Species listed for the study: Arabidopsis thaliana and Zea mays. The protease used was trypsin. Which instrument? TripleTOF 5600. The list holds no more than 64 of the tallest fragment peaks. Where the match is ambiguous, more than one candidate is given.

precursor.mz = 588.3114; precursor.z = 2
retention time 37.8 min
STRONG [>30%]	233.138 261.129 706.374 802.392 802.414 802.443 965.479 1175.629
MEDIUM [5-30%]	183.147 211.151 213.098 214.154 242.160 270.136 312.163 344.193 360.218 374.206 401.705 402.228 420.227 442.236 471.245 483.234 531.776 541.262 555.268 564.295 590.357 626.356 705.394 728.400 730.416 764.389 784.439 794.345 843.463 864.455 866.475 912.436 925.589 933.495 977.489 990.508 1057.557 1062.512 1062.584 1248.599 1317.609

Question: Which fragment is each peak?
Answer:
420.227 y3
802.414 y7
401.705 y7++
965.479 y8
483.234 y8++
1062.512 y9
531.776 y9++
211.151 b2
374.206 b3
471.245 b4
402.228 y3-H2O
183.147 a2

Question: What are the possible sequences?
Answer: LPYPDVAWSK, probability 99%

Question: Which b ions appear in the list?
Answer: b2, b3 and b4.